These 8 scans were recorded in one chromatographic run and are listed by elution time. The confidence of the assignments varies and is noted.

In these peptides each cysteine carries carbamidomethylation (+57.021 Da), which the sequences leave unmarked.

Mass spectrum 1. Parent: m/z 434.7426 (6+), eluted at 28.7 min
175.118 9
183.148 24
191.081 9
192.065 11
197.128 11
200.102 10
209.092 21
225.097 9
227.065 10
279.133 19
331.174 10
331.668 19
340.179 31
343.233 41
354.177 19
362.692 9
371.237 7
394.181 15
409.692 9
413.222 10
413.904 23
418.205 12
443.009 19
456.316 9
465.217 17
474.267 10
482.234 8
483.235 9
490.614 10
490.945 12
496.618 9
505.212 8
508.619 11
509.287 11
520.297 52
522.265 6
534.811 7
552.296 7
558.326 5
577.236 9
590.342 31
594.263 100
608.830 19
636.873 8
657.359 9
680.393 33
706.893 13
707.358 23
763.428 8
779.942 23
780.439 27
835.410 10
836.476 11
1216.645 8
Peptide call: GQHAAEIQPLAQSHATKHK[GG]IPVK (about even, 50%); alternatively GQHAAEIQPLAQSHATK[GG]HKIPVK (about even, 50%)
Too few site-determining ions to place the modification firmly.
Labelled peaks (first sequence): 594.26 [b6], 520.30 [y13+++], 343.23 [y3], 680.39 [y11++], 590.34 [y15+++], 780.44 [y13++ isotope], 779.94 [y13++], 354.18 [b7++], 465.22 [b5], 394.18 [b4], 418.21 [b8++], 197.13 [internal-PV], 836.48 [y14++], 835.41 [b8], 200.10 [internal-AQ], 456.32 [y4], 496.62 [y12+++], 225.10 [internal-SH], 409.69 [b8-NH3++], 577.24 [b6-NH3], 636.87 [y10++]

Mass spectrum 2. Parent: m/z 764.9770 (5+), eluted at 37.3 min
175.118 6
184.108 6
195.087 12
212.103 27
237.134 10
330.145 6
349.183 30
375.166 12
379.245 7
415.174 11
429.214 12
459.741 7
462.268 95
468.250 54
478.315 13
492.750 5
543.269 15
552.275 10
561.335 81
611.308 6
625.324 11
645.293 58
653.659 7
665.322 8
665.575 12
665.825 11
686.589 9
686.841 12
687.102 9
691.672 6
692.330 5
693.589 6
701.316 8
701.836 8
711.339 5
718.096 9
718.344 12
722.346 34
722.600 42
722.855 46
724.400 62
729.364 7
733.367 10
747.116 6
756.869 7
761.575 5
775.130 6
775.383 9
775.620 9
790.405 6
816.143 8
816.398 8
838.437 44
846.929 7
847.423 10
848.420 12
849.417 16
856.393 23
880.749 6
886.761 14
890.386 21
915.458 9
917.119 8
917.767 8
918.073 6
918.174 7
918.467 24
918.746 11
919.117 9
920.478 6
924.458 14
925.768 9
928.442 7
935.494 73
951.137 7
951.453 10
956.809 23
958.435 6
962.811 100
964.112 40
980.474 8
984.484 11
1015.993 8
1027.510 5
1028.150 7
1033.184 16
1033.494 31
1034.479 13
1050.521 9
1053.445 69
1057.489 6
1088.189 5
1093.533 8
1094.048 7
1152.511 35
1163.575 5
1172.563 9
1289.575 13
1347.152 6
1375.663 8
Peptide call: HGGYKPTDKHKTDLNHENLKGGDDLDPNYVLSSR (almost certain, 99%)
Formula: C164H254N50O56; Residues whose order the peaks leave open: H1-G2, G3-Y4, P6-T7, H10-K11, T12-D13, L14-N15, K20-D23
Labelled peaks: 962.81 [b26+++], 462.27 [y4], 561.34 [y5], 935.49 [y8], 724.40 [y6], 468.25 [y8++], 838.44 [y7], 1033.49 [y9-NH3], 349.18 [y3], 212.10 [internal-PN], 918.47 [y8-NH3], 856.39 [b8], 543.27 [b5], 886.76 [b24+++], 924.46 [b25+++], 195.09 [b2], 848.42 [b23+++], 375.17 [internal-PNY], 625.32 [b11++], 415.17 [b4], 984.48 [b9], 847.42 [b15++ isotope], 733.37 [b13++], 552.28 [b10-H2O++], 1050.52 [y9], 915.46 [b16++], 1375.66 [y12-H2O], 1093.53 [b19++], 459.74 [y8-NH3++], 729.36 [b19+++], 846.93 [b15++], 653.66 [b17+++], 175.12 [y1], 691.67 [b18+++], 184.11 [internal-PN-CO], 761.58 [prec-NH3^5], 492.75 [b9++], 1027.51 [y27+++]

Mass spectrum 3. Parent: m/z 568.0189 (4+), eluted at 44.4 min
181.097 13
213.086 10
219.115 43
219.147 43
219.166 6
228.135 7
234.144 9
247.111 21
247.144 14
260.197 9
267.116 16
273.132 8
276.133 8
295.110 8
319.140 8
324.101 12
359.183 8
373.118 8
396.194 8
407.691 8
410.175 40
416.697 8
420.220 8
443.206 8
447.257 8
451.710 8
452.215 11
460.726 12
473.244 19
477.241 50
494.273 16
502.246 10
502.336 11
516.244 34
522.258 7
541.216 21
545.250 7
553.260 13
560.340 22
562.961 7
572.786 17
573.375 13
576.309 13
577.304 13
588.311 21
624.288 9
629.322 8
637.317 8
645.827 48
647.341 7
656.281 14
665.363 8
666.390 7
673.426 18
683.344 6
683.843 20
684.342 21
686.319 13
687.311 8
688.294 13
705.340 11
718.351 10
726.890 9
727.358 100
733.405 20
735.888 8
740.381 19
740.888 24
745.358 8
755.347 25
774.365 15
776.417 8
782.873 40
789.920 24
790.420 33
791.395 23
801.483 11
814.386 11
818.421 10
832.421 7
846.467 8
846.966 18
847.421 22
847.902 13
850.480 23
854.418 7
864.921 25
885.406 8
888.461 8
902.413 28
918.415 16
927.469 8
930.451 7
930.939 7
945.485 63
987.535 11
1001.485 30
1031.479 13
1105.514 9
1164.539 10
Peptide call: FVFHNEQVYCPDCAK[GG]KL (highly likely, 85%); alternatively FVFHNEQVYCPDCAKK[GG]L (less likely, 15%)
Too few site-determining ions to place the modification firmly.
Formula: C101H149N27O29S2; Residues whose order the peaks leave open: F1-V2, F3-E6, P11-D12, K16-L17
Labelled peaks (first sequence): 945.49 [y7], 219.15 [a2], 1001.49 [b8], 902.41 [b7], 733.41 [y5], 473.24 [y7++], 774.37 [b6], 247.14 [b2], 553.26 [y8++], 573.38 [y4], 814.39 [internal-PDCAK[GG]K], 502.34 [y3], 1164.54 [b9], 260.20 [y2], 1105.51 [y8], 373.12 [internal-CPD], 927.47 [y7-H2O], 443.21 [b7-NH3++], 451.71 [b7++]
Looks chimeric with: NWHHGLSAQILNVKS [z=3] - 234.14 [y2], 447.26 [y4], 560.34 [y5], 673.43 [y6], 745.36 [b6], 801.48 [y7], 1031.48 [b9]

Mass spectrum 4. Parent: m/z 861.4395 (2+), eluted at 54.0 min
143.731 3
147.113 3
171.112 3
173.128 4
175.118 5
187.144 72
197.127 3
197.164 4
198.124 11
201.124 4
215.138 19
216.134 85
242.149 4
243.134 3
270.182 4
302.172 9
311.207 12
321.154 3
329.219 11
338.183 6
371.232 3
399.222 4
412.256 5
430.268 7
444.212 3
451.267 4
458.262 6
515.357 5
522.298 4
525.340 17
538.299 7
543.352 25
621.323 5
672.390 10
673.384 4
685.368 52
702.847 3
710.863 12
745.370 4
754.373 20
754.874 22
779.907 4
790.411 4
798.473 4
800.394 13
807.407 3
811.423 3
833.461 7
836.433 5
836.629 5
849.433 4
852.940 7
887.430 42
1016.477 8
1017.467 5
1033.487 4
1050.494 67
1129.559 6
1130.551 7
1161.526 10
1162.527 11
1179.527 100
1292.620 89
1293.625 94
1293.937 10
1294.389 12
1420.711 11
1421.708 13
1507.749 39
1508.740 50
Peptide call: TISKLEYSDFSIRY (almost certain, 99%)
Formula: C79H120N18O25; Residues whose order the peaks leave open: T1-I2, R13-Y14
Labelled peaks: 1179.53 [y9], 1293.63 [y10 isotope], 1292.62 [y10], 216.13 [internal-SK], 187.14 [a2], 1050.49 [y8], 685.37 [y5], 1508.74 [y12 isotope], 887.43 [y7], 1507.75 [y12], 543.35 [b5], 754.87 [y12++ isotope], 754.37 [y12++], 215.14 [b2], 525.34 [b5-H2O], 800.39 [y6], 1421.71 [y11 isotope], 311.21 [internal-ISK-H2O], 710.86 [y11++], 1420.71 [y11], 329.22 [internal-ISK], 1162.53 [y9-H2O isotope], 198.12 [internal-SK-H2O], 1161.53 [y9-H2O], 672.39 [b6], 302.17 [b3], 852.94 [prec-NH3++], 538.30 [y4], 430.27 [b4], 458.26 [internal-SKLE], 338.18 [y2], 412.26 [b4-H2O], 515.36 [a5], 745.37 [y12-H2O++], 201.12 [internal-IS], 173.13 [internal-IS-CO], 451.27 [y3], 321.15 [y2-NH3], 243.13 [internal-LE], 371.23 [internal-KLE], 197.13 [b2-H2O], 444.21 [y7++]

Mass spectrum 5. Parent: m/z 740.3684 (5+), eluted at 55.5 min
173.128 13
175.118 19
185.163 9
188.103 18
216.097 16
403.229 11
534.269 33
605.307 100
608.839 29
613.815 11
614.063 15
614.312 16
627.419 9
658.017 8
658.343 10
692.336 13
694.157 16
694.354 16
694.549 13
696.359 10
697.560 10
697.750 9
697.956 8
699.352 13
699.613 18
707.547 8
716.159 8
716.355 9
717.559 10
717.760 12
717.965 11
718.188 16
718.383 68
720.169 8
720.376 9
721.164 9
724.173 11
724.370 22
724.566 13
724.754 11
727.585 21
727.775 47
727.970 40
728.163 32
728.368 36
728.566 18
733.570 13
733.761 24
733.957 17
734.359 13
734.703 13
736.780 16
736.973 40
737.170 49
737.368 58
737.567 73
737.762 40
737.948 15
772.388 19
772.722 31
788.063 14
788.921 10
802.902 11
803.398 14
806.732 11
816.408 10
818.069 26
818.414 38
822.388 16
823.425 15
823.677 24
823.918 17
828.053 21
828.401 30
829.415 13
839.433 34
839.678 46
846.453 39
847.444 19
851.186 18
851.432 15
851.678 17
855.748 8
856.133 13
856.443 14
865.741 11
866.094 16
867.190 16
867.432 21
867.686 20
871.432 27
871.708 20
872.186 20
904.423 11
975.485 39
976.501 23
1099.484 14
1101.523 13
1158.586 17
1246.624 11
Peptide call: NTQGM[Oxidation]LKDTQLHLDDALRGQDDLKEQLAMVER (almost certain, 99%)
Formula: C153H257N47O55S2; Residues whose order the peaks leave open: Q3-D8, T9-L11, A16-R18, G19-D22, V30-E31
Labelled peaks: 605.31 [y5], 737.57 [prec-NH3^5 3rd isotope], 718.38 [y6], 737.37 [prec-NH3^5 2nd isotope], 737.17 [prec-NH3^5 isotope], 736.97 [prec-NH3^5], 975.49 [y8], 846.45 [y7], 534.27 [y4], 772.72 [y20+++ isotope], 608.84 [y10++], 818.07 [y21+++], 828.05 [b22+++], 175.12 [y1], 772.39 [y20+++], 188.10 [a2], 216.10 [b2], 736.78 [prec-H2O^5], 1101.52 [y19++], 692.34 [b12++], 829.42 [y7-NH3], 734.70 [y19+++], 717.76 [y31^5 isotope], 403.23 [y3], 717.97 [y31^5 2nd isotope], 904.42 [b8], 1246.62 [b11], 865.74 [b23+++], 696.36 [y18+++], 816.41 [y14++], 717.56 [y31^5], 658.02 [y17+++]

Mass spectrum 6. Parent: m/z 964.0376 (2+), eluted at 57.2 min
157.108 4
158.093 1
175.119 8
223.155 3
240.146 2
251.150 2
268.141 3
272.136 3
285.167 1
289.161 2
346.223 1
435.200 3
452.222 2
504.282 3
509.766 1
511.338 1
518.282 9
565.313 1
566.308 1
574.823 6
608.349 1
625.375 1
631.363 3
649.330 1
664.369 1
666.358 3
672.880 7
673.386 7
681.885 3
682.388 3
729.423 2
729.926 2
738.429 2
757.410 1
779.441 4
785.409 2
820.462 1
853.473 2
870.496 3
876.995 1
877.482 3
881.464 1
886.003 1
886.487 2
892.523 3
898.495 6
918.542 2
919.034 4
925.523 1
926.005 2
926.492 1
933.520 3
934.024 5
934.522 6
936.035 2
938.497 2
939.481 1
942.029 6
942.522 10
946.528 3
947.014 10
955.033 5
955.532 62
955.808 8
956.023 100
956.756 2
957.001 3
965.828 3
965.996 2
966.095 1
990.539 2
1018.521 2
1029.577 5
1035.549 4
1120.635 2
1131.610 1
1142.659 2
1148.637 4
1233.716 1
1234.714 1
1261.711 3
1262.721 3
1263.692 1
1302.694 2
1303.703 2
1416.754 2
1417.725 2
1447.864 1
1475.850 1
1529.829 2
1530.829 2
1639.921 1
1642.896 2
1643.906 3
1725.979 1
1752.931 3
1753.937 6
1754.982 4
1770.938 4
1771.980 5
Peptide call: RQLLNCLHIITLYNR (almost certain, 99%)
Formula: C85H143N27O22S; Residues whose order the peaks leave open: none
Labelled peaks: 955.53 [prec-NH3++], 518.28 [b8++], 175.12 [y1], 673.39 [b11-NH3++], 672.88 [b11-H2O++], 1753.94 [y14-NH3], 574.82 [b9++], 898.50 [b7], 955.03 [prec-H2O++], 1029.58 [y8], 1770.94 [y14], 779.44 [y6], 1035.55 [b8], 157.11 [y1-H2O], 1148.64 [b9], 892.52 [y7], 1262.72 [b10 isotope], 1261.71 [b10], 877.48 [y14-NH3++], 870.50 [a7], 1752.93 [b14], 223.16 [internal-LH-CO], 272.14 [y2-NH3], 1643.91 [y13 isotope], 682.39 [b11++ isotope], 435.20 [y3-NH3], 631.36 [b10++], 681.89 [b11++], 268.14 [b2-NH3], 666.36 [y5], 729.93 [b12-NH3++], 785.41 [b6], 1303.70 [y10 isotope], 1530.83 [y12 isotope], 1416.75 [y11], 1642.90 [y13], 1018.52 [b8-NH3], 251.15 [internal-LH], 1142.66 [y9], 1120.64 [a9], 729.42 [b12-H2O++], 1302.69 [y10], 1529.83 [y12], 738.43 [b12++], 289.16 [y2], 452.22 [y3], 625.38 [b5], 1234.71 [a10 isotope], 1475.85 [b12], 877.00 [b14++], 1233.72 [a10], 565.31 [y4], 649.33 [y5-NH3], 881.46 [b7-NH3], 511.34 [b4], 566.31 [b9-NH3++], 1131.61 [b9-NH3], 886.00 [y14++], 285.17 [b2], 509.77 [b8-NH3++], 608.35 [b5-NH3], 1447.86 [a12], 158.09 [y1-NH3], 757.41 [a6]

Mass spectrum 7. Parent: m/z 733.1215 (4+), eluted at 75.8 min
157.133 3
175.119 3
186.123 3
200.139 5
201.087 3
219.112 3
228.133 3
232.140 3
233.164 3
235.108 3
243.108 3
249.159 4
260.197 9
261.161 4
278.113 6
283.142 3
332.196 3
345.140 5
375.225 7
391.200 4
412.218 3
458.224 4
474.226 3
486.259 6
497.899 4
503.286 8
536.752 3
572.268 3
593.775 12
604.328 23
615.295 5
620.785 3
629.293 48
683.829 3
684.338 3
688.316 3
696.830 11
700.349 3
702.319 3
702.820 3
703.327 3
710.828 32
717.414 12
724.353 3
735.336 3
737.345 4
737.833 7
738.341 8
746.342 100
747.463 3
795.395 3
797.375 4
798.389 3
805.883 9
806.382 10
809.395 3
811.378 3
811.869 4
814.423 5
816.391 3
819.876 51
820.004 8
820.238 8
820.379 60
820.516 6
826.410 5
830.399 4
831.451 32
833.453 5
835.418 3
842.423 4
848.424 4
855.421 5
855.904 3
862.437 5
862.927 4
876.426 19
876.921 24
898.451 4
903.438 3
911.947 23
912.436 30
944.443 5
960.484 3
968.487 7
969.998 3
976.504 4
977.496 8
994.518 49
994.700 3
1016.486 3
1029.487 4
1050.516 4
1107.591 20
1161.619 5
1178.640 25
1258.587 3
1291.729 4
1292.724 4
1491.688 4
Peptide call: KGYGLCHGAAGNAYAFLALYNLTQDLK (almost certain, 99%)
Formula: C133H201N35O38S; Residues whose order the peaks leave open: K1-G2, Y3-H7, G8-A9, A10-G11, L26-K27
Labelled peaks: 746.34 [b15++], 820.38 [b16++ isotope], 819.88 [b16++], 994.52 [y8], 629.29 [b13++], 831.45 [y7], 710.83 [b14++], 1178.64 [y10], 876.92 [b17++ isotope], 604.33 [y5], 911.95 [b18++], 1107.59 [y9], 876.43 [b17++], 593.78 [b12++], 717.41 [y6], 260.20 [y2], 738.34 [b15-NH3++ isotope], 503.29 [y4], 977.50 [y8-NH3], 737.83 [b15-NH3++], 968.49 [b19++], 375.23 [y3], 486.26 [y4-NH3], 278.11 [internal-YN], 1161.62 [y10-NH3], 814.42 [y7-NH3], 345.14 [internal-TQD], 200.14 [internal-NL-CO], 944.44 [b9], 1292.72 [y11 isotope], 497.90 [b15+++], 261.16 [internal-FL], 1291.73 [y11], 737.35 [b15-H2O++], 391.20 [internal-LYN], 976.50 [y8-H2O], 458.22 [internal-LTQD], 1491.69 [b15], 703.33 [b14-NH3++ 2nd isotope], 702.82 [b14-NH3++ isotope], 620.79 [b13-NH3++], 816.39 [b7], 243.11 [internal-AGN], 702.32 [b14-NH3++], 811.38 [b16-NH3++], 700.35 [b20+++], 235.11 [internal-AY], 332.20 [internal-AFL], 186.12 [b2], 228.13 [internal-NL], 536.75 [b11++], 219.11 [internal-AF], 903.44 [b18-NH3++], 474.23 [b14+++], 233.16 [internal-FL-CO]

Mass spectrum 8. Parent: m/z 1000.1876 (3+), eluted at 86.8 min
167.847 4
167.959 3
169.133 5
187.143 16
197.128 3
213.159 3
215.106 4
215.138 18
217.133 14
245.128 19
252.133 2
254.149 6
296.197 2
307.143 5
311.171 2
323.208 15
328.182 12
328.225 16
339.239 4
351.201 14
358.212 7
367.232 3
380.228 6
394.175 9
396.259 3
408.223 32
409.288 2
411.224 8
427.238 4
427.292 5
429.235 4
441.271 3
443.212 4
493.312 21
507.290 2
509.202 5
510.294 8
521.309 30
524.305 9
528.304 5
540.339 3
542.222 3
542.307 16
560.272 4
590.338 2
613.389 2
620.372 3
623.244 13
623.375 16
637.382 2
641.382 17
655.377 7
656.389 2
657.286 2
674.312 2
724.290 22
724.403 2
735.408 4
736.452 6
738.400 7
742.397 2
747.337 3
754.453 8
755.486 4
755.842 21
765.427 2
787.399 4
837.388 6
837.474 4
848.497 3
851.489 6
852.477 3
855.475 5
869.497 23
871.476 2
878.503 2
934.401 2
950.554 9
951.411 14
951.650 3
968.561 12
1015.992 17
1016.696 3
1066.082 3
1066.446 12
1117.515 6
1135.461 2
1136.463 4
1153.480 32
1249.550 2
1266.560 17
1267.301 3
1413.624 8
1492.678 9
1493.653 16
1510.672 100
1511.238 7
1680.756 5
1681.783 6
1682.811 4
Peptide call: TIIVDVLDVPGPVGIPFLSDNLTNDSCK (almost certain, 99%)
Formula: C133H216N32O44S; Residues whose order the peaks leave open: T1-I2, D5-V6, L7-D8, P10-V13, G14-I15, C27-K28
Labelled peaks: 1510.67 [y13], 408.22 [internal-PGPVG], 1153.48 [y10], 521.31 [internal-PGPVGI], 869.50 [b8], 724.29 [y6], 755.84 [y13++], 245.13 [internal-PF], 215.14 [b2], 1015.99 [y19++], 641.38 [b6], 1266.56 [y11], 328.23 [b3], 1493.65 [y13-NH3], 187.14 [a2], 623.38 [b6-H2O], 217.13 [internal-PF-CO], 351.20 [internal-VPGP], 951.41 [y8], 623.24 [y5], 968.56 [b9], 1066.45 [y9], 394.18 [y3], 524.31 [b5-H2O], 1492.68 [y13-H2O], 950.55 [b9-H2O], 1413.62 [y12], 358.21 [internal-IPF], 736.45 [b7-H2O], 837.39 [y7], 851.49 [b8-H2O], 254.15 [internal-VPG], 1680.76 [y15], 509.20 [y4], 427.29 [b4], 307.14 [y2], 443.21 [internal-DVLD], 560.27 [internal-PFLSD], 1136.46 [y10-NH3], 747.34 [y13-NH3++], 213.16 [internal-IV], 197.13 [b2-H2O], 367.23 [internal-PVGI], 441.27 [internal-IIVD], 934.40 [y8-NH3], 311.17 [internal-GPVG], 674.31 [internal-PFLSDN], 1135.46 [y10-H2O], 252.13 [internal-PGP], 1249.55 [y11-NH3], 613.39 [a6]

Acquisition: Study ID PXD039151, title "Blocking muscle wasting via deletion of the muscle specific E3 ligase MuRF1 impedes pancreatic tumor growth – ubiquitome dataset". Sample origin: Mus musculus. Recorded for this sample: material: tibialis anterior muscle (pooled); extract: diGly (K-ε-GG) ubiquitin remnant peptide enrichment. Proteins were proteolysed with trypsin. Fragmentation by HCD; spectra measured on Orbitrap Fusion Lumos.